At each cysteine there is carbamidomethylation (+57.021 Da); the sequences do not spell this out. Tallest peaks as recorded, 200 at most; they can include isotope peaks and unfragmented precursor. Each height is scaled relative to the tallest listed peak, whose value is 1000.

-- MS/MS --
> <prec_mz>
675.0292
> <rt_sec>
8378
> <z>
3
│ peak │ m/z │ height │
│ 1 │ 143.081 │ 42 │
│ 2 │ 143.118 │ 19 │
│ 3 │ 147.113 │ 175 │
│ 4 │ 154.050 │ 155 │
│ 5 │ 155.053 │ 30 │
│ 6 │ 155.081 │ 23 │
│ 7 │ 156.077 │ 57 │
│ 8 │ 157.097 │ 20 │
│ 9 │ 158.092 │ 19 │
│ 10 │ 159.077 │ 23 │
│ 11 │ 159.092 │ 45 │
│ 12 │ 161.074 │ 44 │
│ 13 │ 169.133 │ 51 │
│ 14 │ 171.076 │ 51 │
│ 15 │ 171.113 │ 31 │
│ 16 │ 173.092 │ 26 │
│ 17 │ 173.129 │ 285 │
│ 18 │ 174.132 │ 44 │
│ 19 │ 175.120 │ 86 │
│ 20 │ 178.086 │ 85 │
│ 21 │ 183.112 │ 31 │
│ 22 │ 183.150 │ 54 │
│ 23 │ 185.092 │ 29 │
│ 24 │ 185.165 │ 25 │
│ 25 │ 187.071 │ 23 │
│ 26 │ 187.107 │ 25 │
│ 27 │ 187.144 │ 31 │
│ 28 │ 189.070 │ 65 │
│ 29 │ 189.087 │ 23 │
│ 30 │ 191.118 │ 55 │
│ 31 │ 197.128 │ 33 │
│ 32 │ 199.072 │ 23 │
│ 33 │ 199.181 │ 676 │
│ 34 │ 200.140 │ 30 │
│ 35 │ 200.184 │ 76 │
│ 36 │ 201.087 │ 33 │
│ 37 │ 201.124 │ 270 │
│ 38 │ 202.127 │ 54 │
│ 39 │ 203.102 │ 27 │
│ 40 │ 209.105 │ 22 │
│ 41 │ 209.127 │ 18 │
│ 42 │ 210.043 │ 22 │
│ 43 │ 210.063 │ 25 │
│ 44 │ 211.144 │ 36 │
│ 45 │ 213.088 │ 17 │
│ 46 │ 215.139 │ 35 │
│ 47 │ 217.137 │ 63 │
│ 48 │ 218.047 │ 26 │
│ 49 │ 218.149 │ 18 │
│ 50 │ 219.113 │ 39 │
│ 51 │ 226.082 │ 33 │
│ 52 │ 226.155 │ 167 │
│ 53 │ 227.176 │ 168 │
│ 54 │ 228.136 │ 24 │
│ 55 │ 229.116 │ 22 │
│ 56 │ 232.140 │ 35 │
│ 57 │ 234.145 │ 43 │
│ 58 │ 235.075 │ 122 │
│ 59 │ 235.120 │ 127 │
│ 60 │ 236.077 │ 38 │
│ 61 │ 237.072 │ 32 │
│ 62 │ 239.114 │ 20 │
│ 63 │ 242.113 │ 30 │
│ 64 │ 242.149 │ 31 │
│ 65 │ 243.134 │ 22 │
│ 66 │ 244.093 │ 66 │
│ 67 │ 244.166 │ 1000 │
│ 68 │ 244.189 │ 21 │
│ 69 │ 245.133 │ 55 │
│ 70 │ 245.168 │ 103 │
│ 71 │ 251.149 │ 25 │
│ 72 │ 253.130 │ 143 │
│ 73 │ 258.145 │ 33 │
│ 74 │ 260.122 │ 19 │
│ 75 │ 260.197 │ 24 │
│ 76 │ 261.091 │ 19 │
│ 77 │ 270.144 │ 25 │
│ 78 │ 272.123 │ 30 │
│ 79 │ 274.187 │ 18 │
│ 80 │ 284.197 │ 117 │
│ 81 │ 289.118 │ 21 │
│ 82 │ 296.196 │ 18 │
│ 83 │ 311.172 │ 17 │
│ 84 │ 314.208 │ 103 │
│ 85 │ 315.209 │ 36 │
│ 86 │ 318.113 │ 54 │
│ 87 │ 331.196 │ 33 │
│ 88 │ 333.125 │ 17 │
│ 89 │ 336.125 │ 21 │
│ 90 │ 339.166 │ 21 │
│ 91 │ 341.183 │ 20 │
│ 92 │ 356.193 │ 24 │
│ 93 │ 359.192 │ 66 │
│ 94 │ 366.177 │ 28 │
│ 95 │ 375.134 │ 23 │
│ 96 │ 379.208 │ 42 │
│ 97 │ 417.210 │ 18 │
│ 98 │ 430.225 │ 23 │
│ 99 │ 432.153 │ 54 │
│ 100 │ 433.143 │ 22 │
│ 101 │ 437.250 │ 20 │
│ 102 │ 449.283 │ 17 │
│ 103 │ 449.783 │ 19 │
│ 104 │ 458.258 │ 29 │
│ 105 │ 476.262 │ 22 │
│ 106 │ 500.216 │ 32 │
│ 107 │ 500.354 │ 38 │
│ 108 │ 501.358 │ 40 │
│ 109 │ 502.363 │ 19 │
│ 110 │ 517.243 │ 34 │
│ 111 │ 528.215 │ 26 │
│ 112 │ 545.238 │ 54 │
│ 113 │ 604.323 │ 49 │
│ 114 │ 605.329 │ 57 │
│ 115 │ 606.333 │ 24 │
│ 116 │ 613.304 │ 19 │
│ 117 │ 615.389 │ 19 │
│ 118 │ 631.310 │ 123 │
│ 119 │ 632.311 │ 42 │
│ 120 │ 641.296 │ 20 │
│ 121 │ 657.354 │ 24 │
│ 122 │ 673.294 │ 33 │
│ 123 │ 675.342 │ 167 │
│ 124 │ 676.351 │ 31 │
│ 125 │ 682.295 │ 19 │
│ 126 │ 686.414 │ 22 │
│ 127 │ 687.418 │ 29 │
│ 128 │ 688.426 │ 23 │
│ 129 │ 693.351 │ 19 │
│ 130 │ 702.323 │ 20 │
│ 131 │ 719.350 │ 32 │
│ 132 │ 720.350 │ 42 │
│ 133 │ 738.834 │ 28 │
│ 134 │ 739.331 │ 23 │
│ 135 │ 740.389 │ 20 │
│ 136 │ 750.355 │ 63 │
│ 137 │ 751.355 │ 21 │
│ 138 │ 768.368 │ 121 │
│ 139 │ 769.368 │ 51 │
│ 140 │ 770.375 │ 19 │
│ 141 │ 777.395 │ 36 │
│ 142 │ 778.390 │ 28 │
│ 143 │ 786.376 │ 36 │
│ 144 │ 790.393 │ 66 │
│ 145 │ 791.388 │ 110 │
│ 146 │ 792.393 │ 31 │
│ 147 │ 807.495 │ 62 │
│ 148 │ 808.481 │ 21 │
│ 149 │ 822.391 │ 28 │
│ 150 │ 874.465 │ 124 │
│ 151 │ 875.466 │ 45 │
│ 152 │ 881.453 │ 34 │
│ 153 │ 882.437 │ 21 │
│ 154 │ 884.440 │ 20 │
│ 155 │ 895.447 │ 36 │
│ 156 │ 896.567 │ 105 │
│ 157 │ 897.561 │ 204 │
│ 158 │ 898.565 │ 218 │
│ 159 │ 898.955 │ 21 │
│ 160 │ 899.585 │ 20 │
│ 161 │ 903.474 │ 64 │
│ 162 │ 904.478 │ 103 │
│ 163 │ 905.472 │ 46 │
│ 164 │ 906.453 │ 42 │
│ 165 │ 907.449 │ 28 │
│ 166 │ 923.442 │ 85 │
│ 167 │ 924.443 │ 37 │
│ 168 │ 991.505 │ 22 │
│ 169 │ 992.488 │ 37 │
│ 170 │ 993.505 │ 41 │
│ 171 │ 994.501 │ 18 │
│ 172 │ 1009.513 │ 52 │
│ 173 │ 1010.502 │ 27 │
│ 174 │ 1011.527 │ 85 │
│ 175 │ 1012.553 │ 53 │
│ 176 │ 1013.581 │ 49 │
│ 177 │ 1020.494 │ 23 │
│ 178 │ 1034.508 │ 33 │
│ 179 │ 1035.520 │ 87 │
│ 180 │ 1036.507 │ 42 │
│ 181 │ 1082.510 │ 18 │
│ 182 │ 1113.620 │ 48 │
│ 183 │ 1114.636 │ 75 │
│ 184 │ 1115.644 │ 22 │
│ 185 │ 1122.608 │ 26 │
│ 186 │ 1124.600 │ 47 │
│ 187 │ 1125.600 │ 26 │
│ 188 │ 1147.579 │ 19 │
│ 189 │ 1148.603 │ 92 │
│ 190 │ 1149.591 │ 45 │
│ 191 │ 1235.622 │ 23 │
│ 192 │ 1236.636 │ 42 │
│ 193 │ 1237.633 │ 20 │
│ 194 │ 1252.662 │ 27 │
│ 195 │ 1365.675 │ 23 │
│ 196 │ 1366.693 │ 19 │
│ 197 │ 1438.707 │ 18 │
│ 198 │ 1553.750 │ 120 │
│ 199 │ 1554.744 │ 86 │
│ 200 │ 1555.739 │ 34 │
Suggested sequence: IIGMENIQIHPTAFVDPK
Confidence: 0.99
Molecular formula: C92H147N23O26S; Cleavages seen: 11 of 17; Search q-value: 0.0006; From protein: fumarate reductase (NADH) (CELE_F48E8.3, Q09567); Position in protein: 249-266; Species: Caenorhabditis elegans; Neutral mass: 2022.066 Da
Marked peaks: 147.113 [y1] | 199.181 [a2] | 200.184 [a2 iso1] | 226.155 [y2-H2O] | 227.176 [b2] | 244.166 [y2] | 245.168 [y2 iso1] | 270.144 [int(PTA)] | 284.197 [b3] | 318.113 [int(GME)] | 341.183 [y3-H2O] | 356.193 [int(NIQ)] | 359.192 [y3] | 375.134 [int(MEN)] | 379.208 [int(QIH)] | 417.210 [int(PTAF)] | 432.153 [int(GMEN)] | 458.258 [y4] | 476.262 [int(QIHP)] | 605.329 [y5] | 606.333 [y5 iso1] | 631.310 [int(PTAFVD)] | 632.311 [int(PTAFVD) iso1] | 641.296 [b6-NH3] | 874.465 [y8] | 875.466 [y8 iso1] | 881.453 [b8-H2O] | 882.437 [b8-NH3] | 898.955 [y16++] | 993.505 [y9-H2O] | 994.501 [y9-H2O iso1] | 1011.527 [y9] | 1012.553 [b9] | 1124.600 [y10] | 1125.600 [y10 iso1] | 1149.591 [b10] | 1252.662 [y11]

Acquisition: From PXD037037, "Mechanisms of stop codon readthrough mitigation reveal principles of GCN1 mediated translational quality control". The study's record names Caenorhabditis elegans and Homo sapiens. Proteolysis: trypsin. MS/MS on Q Exactive HF, fragmentation by HCD.